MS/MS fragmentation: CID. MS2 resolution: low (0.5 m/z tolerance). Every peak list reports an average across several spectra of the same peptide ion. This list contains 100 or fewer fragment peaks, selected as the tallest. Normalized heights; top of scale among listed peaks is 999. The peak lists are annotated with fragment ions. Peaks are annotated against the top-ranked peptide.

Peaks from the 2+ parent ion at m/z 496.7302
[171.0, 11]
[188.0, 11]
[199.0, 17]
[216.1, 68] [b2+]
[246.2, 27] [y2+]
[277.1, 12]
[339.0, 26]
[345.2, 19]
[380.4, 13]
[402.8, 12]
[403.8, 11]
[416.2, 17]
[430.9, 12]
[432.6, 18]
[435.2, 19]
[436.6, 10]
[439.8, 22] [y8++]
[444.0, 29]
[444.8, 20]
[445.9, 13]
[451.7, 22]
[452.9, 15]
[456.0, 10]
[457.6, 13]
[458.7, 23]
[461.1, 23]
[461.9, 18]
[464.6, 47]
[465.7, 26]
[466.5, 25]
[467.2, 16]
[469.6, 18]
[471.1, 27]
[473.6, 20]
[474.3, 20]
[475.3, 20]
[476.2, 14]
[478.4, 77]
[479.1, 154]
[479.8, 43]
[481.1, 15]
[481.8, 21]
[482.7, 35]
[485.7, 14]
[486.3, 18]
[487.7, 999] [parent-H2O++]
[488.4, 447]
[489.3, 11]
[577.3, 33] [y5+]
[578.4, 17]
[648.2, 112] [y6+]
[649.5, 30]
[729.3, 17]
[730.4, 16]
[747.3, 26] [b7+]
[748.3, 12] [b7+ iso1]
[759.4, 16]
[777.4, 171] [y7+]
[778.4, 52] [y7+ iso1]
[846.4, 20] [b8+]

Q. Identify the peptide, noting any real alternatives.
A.
  NTEATDDVK (confidence 99%)

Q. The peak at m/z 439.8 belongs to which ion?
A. You are looking at y8++ at m/z 439.8, which corresponds to the last 8 residues (TEATDDVK), charge 2+.

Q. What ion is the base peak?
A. m/z 487.7 represents parent-H2O++, namely the whole peptide after loss of water.

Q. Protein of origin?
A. Iron-sulfur cluster assembly protein SufB (sufB, P77522), residues 4 to 12.

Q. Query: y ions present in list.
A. y2, y5, y6, y7 and y8.